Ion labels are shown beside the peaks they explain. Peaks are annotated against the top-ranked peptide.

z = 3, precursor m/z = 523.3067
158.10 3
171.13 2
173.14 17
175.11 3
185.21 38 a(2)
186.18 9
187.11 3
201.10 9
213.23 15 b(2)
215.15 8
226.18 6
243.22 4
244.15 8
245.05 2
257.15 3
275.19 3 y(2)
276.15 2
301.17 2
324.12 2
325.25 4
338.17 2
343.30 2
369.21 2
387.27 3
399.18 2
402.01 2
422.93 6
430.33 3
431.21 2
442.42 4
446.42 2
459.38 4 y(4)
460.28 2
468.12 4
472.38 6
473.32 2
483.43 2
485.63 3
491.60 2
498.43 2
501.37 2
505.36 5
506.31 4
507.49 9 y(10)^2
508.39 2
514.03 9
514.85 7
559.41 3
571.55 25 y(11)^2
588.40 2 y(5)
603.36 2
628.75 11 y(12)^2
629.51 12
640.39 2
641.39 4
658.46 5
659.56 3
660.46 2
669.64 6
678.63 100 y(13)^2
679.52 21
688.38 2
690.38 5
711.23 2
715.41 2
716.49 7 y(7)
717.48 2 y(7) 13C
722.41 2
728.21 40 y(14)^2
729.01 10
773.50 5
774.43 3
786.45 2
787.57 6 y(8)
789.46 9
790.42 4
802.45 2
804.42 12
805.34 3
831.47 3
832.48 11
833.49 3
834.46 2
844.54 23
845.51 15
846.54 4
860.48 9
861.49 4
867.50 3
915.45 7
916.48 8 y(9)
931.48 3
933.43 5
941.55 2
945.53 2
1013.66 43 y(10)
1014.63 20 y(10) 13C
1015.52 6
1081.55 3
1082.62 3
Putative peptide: IVVDKPEAGAEALKK (99%)
Modified residues: none
Elemental formula: C70H122N18O22
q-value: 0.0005
Precursor neutral mass: 1566.898 Da
Stretches of unproven order: G9-A10, A12-L13

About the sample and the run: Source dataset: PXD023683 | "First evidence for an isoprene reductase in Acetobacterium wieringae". Conditions of this sample: organism: enrichment culture (Acetobacterium wieringae and Comamonas sp.); material: cells; medium: H2/bicarbonate minimal medium; treatment: no isoprene; time: 10 days. The sample was digested using trypsin. Mass spectrometer: Orbitrap Fusion Lumos. Fragmentation method: HCD. MS2 resolution: low (0.5 m/z tolerance).